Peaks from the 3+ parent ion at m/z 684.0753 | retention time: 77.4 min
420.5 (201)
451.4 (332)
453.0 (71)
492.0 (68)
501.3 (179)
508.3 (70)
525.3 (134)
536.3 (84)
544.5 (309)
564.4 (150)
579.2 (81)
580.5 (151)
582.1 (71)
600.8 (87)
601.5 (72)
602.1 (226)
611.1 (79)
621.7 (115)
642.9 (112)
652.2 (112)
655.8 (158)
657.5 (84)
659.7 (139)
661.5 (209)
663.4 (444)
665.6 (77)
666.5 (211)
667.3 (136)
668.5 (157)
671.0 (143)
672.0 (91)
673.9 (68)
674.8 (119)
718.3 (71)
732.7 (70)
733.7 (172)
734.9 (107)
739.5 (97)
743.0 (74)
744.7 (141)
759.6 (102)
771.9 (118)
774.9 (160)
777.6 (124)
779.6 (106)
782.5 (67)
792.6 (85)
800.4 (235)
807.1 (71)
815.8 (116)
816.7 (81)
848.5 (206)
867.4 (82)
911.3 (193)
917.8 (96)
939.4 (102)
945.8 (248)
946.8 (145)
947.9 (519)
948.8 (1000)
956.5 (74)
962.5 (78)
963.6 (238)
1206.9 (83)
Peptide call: [TMTpro]-DLSLDDFK[TMTpro]GK[TMTpro] - 99%
Modified residues: a TMTpro tag on the N-terminus, a TMTpro tag on K8 and a TMTpro tag on K10; Chemical formula: C74[13C]21H155N15[15N]6O27; Precursor error: +5.5 ppm; Share of listed intensity explained: 22%; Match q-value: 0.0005; Protein: Thioredoxin-dependent peroxide reductase, mitochondrial (PRDX3, P30048); Stretches of unproven order: S3-L4, F7-K8
Peak labels: b(1) 420.5, y(1) 451.4, y(2) 508.3, y(9)(3+) or y(4)(2+) 544.5, y(5)(2+) 602.1, y(6)(2+) 659.7, b(4) 733.7, b(4) M+1 734.9, y(8)(2+) 759.6, y(9)-H2O(2+) 807.1, b(5) 848.5, b(6) 963.6

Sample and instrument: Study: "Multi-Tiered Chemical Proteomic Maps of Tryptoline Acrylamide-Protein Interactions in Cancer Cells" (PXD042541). Source species: Homo sapiens. Conditions of this sample: strain: Ramos; material: cells. Protease: trypsin. Fragmentation technique: CID. The fragment scans are low resolution (about ±0.5 m/z).